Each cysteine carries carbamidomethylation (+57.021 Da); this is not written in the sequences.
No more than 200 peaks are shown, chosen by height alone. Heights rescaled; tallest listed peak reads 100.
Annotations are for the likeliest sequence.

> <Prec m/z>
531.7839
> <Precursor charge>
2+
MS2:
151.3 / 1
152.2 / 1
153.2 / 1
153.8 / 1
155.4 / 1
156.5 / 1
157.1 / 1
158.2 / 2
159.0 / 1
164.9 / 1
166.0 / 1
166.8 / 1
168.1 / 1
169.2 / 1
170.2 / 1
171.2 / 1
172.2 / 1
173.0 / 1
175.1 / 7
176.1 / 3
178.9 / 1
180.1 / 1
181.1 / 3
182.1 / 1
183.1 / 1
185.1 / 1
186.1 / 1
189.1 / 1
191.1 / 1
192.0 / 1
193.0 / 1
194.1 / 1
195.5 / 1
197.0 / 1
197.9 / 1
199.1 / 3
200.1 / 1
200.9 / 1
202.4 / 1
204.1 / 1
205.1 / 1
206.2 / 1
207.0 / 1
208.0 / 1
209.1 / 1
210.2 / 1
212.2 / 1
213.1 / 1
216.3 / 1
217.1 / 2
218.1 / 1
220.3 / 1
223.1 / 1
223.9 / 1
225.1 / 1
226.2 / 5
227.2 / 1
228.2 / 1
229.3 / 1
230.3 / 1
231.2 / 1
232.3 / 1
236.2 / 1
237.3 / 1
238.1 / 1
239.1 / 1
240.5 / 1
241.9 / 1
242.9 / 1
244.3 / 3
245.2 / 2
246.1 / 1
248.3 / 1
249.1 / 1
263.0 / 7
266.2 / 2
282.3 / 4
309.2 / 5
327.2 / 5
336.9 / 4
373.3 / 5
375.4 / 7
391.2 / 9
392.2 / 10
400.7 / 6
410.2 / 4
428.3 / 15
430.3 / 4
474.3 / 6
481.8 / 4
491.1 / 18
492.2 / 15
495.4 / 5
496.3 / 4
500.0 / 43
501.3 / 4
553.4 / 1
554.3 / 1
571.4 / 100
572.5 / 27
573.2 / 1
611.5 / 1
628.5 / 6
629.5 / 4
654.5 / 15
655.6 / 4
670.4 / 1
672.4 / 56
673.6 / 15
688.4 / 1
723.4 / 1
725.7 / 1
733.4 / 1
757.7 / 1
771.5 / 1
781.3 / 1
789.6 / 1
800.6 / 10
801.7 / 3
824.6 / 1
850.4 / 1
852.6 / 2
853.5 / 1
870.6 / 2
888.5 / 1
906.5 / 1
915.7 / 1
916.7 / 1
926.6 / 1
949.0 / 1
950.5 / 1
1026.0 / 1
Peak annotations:
175.1  y1 +R
375.4  y3 +TV
571.4  y5 +PV
672.4  y6 +T
336.9  y6²⁺
800.6  y7 +K
400.7  y7²⁺
263.0  b2 +M(ox)D
391.2  b3 +K
572.5  y5 M+1
673.6  y6 M+1
801.7  y7 M+1
Best match: M(ox)DKTPVTVR (confidence 0.99)
Chemical formula: C44H79N13O15S; Calculated mass: 1061.5539 Da; Bonds covered: 5 of 8; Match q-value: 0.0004; Protein: Replication initiation factor RepA (repA, Q84BM6); Residues: 120-128; Neutral mass: 1061.553 Da; Residues the ladder does not order: M1-D2, P5-V6, T7-V8

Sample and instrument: The sample comes from Bacillus subtilis subsp. subtilis str. 168. Sample details: strain: 168; material: cells; medium: LB; extract: anti-FLAG affinity pull-down, in-gel tryptic digest. Proteins were proteolysed with trypsin. Data were collected on Q Exactive Plus. Low-resolution MS/MS; allow 0.5 m/z on fragment masses.